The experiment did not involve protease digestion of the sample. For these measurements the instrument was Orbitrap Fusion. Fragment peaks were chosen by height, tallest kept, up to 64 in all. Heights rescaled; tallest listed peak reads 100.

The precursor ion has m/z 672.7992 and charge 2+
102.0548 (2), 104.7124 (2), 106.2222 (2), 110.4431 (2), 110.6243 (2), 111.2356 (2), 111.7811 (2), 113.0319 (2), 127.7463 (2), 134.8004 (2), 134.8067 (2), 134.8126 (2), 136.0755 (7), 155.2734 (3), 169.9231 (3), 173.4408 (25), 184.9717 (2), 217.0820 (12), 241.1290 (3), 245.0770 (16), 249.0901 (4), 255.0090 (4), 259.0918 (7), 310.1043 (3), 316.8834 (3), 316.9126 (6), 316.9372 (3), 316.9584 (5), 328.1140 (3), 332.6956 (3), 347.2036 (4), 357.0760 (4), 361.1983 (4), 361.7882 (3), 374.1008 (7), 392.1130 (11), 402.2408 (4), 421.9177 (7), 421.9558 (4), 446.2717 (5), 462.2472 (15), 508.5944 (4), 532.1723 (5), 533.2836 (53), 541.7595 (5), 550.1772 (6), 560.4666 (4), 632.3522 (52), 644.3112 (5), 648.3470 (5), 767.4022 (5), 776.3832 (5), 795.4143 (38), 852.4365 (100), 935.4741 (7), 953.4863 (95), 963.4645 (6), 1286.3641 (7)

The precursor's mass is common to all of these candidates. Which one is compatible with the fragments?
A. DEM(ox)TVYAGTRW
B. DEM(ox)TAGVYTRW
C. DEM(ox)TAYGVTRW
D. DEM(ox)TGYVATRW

Answer D: DEM(ox)TGYVATRW. Looking at matched b and y ions, we get 6 for A, 6 for B, 6 for C and 10 for D.

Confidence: 0.99
Assignments: 852.4365 [y7] | 953.4863 [y8] | 533.2836 [y4] | 632.3522 [y5] | 795.4143 [y6] | 245.0770 [b2] | 462.2472 [y3] | 217.0820 [a2] | 392.1130 [b3] | 136.0755 [immonium Y] | 935.4741 [y8-H2O] | 374.1008 [b3-H2O] | 550.1772 [b5] | 541.7595 [y9-H2O 2+] | 532.1723 [b5-H2O] | 361.1983 [y2] | 249.0901 [M(ox)T internal] | 328.1140 [b3-CH4SO] | 102.0548 [immonium E]